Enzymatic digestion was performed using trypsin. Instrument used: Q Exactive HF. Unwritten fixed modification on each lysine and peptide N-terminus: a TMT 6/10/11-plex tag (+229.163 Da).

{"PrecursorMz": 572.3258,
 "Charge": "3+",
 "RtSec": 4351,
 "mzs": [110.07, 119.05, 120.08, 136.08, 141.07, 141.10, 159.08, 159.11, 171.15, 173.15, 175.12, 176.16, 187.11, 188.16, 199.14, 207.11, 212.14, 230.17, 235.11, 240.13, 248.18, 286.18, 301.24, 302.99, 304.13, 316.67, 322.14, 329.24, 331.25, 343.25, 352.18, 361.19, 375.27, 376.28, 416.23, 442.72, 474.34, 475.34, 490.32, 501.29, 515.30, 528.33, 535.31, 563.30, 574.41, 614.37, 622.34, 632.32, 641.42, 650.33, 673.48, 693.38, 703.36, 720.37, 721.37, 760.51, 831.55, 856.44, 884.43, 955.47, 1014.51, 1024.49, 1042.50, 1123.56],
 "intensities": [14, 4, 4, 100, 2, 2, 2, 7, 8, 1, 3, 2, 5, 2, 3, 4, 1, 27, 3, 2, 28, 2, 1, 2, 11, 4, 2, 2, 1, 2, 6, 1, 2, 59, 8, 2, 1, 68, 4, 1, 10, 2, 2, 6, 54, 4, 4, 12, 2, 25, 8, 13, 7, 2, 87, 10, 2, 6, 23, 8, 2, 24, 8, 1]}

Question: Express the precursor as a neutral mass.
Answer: In daltons, 1713.956, from (m/z − 1.00728) × 3.

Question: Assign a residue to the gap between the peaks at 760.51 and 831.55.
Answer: The distance between the peaks is 71.04, which fits the residue mass of alanine (A), 71.04.

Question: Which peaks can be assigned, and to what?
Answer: 120.08 Imm-F | 136.08 Imm-Y | 141.07 internal SA-H2O | 159.08 internal SA | 159.11 internal SV-CO | 171.15 internal VV-CO | 187.11 internal SV | 199.14 internal VV | 207.11 internal FS-CO | 230.17 cleaved tag | 235.11 internal FS | 286.18 internal SVV | 304.13 internal SAY-H2O | 322.14 internal SAY | 376.28 y1 | 416.23 b2 | 475.34 y2 | 535.31 a3 | 563.30 b3 | 574.41 y3 | 622.34 a4 | 632.32 b4-H2O | 650.33 b4 | 673.48 y4 | 693.38 a5 | 703.36 b5-H2O | 721.37 b5 | 760.51 y5 | 831.55 y6 | 856.44 a6 | 884.43 b6 | 955.47 b7 | 1014.51 a8 | 1024.49 b8-H2O | 1042.50 b8 | 1123.56 b9-H2O

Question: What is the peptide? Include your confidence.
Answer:
1. GEFSAYASVVVK: 0.99

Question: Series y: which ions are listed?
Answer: y1, y2, y3, y4, y5 and y6.

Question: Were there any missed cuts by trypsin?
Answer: Zero.